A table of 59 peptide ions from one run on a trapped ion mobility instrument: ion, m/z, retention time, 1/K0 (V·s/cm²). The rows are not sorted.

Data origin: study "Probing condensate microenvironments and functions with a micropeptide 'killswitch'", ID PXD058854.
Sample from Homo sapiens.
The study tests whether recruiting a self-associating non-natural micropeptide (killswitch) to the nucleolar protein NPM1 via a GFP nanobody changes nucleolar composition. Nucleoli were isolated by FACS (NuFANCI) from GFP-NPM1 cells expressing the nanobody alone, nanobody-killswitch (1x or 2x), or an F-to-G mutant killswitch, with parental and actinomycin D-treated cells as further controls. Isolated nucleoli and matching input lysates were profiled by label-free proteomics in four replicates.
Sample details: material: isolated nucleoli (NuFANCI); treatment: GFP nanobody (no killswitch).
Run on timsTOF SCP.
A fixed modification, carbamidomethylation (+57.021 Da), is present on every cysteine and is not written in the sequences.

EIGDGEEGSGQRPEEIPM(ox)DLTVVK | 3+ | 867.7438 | 35.7 min | 0.950
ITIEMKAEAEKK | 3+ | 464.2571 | 18.8 min | 0.765
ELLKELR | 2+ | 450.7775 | 22.7 min | 0.818
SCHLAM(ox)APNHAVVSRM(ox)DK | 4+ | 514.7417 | 13.6 min | 0.793
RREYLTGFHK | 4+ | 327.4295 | 15.1 min | 0.675
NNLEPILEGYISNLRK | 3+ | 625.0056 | 49.3 min | 0.949
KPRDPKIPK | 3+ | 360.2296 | 10.9 min | 0.684
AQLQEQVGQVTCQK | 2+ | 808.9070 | 22.5 min | 1.047
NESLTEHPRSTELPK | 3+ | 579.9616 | 17.5 min | 0.912
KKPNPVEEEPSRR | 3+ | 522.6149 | 11.0 min | 0.824
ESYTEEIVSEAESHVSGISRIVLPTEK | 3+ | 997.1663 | 57.2 min | 1.200
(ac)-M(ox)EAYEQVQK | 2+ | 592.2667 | 20.4 min | 0.907
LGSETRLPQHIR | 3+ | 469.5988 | 18.1 min | 0.760
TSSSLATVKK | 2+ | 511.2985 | 11.8 min | 0.819
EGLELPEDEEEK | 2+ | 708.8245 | 28.4 min | 0.978
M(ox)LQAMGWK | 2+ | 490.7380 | 27.9 min | 0.801
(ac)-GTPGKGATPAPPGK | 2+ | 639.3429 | 16.6 min | 0.931
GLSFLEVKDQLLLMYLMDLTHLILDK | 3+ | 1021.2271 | 64.8 min | 1.243
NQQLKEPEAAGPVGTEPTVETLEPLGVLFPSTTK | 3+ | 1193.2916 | 55.7 min | 1.130
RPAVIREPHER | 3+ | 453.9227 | 11.5 min | 0.770
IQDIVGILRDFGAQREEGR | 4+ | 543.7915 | 48.5 min | 0.831
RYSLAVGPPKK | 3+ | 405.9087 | 18.6 min | 0.704
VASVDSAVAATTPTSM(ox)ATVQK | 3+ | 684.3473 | 26.7 min | 0.995
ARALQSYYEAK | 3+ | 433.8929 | 18.7 min | 0.761
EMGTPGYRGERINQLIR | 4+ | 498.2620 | 29.2 min | 0.856
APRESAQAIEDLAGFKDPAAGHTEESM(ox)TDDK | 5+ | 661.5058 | 33.7 min | 0.967
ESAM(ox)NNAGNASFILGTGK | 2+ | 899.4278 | 32.3 min | 1.102
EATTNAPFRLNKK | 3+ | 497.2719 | 18.2 min | 0.774
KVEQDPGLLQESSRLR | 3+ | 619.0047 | 26.2 min | 0.911
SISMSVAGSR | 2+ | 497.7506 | 21.4 min | 0.804
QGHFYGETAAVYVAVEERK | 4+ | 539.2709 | 33.6 min | 0.864
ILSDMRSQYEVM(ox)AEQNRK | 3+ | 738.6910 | 23.0 min | 0.981
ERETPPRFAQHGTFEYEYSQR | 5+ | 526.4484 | 25.4 min | 0.837
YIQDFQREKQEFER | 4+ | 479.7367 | 24.9 min | 0.793
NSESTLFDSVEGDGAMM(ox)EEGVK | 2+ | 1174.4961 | 41.5 min | 1.252
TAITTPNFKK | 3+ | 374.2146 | 21.1 min | 0.679
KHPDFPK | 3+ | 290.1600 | 11.8 min | 0.646
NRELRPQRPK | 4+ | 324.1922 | 10.9 min | 0.654
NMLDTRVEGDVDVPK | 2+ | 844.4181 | 31.1 min | 1.107
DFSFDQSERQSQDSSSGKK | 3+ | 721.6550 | 19.2 min | 0.908
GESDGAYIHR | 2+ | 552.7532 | 13.0 min | 0.872
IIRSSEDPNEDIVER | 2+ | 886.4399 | 21.0 min | 1.121
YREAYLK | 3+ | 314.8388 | 14.5 min | 0.667
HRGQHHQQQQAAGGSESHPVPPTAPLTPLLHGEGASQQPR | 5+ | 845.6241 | 28.5 min | 1.079
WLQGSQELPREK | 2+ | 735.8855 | 24.2 min | 1.030
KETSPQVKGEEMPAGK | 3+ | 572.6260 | 13.6 min | 0.840
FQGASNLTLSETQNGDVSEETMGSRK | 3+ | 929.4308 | 30.4 min | 1.067
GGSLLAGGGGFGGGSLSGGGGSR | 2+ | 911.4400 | 35.5 min | 1.097
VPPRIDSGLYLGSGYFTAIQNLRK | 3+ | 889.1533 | 48.9 min | 1.145
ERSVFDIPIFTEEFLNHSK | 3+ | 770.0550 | 56.9 min | 0.998
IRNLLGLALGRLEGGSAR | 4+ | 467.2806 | 47.1 min | 0.819
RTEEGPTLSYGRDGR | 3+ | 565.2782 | 16.2 min | 0.867
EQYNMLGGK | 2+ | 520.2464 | 21.8 min | 0.833
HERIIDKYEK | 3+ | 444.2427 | 12.5 min | 0.743
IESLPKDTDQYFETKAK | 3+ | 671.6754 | 29.6 min | 0.894
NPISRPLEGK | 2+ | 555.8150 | 16.6 min | 0.897
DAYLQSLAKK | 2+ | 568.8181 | 24.1 min | 0.908
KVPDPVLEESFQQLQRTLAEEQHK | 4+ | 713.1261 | 48.7 min | 0.950
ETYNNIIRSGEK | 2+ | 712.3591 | 20.1 min | 0.990